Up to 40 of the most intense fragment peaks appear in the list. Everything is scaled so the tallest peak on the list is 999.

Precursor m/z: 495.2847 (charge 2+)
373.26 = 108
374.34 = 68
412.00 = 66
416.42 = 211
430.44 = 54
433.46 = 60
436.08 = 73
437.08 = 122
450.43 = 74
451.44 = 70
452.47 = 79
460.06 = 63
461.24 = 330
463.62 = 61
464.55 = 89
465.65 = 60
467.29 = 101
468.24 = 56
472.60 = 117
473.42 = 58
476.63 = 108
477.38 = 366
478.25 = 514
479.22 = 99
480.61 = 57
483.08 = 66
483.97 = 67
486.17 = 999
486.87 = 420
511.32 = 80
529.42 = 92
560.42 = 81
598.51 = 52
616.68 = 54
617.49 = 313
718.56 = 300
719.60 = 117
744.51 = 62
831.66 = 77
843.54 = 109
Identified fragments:
b4+	373.26
y3+	374.34
y8++	416.42
b5+	430.44
y4+	461.24
precursor-H2O++	486.17
b6-H2O+	511.32
b6+	529.42
y5+	560.42
b7-H2O+	598.51
y6+	617.49
y7+	718.56
y7+ M+1	719.60
b8+	744.51
y8+	831.66
b9+	843.54
Peptide call: GTLTGVSQVK
Conf.: 0.99
Modified residues: none | Elemental formula: C42H76N12O15 | Precursor mass error: -0.5 ppm | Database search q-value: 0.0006 | From protein: Arabinoxylan arabinofuranohydrolase (SAMN02745229_01657, A0A1M5YP39) | Position in protein: 366-375

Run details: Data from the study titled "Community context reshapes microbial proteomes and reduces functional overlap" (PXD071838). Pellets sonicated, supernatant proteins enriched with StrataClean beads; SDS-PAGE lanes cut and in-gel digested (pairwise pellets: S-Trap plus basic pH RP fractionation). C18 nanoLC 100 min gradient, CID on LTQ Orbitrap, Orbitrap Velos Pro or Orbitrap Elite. The enzyme used for digestion was trypsin. Fragment ions were generated by CID. Fragment tolerance: 0.5 m/z.